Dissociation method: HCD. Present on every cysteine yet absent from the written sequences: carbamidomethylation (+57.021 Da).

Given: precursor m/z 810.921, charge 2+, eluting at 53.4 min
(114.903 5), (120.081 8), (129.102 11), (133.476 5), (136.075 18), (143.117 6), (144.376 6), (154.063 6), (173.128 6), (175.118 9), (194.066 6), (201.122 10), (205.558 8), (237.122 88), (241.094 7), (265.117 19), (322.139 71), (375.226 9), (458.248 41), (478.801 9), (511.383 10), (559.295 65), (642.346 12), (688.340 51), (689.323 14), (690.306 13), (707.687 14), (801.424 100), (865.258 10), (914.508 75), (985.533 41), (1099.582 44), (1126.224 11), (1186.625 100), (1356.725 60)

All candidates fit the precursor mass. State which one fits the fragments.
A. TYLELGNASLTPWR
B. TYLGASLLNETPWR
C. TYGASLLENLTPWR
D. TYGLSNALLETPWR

The answer is D, TYGLSNALLETPWR. In terms of matched b and y ions, the counts are 5 for A, 7 for B, 6 for C and 12 for D.

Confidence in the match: secure
Ion assignments:
| m/z | ion |
|---|---|
| 801.424 | y6 |
| 1186.625 | y10 |
| 237.122 | a2 |
| 914.508 | y7 |
| 322.139 | b3 |
| 559.295 | y4 |
| 1356.725 | y12 |
| 688.340 | y5 |
| 1099.582 | y9 |
| 458.248 | y3 |
| 985.533 | y8 |
| 265.117 | b2 |
| 136.075 | immonium Y |
| 689.323 | b7-18 |
| 690.306 | b7-17 |
| 201.122 | internal LS |
| 175.118 | y1 |
| 173.128 | internal LS-28 |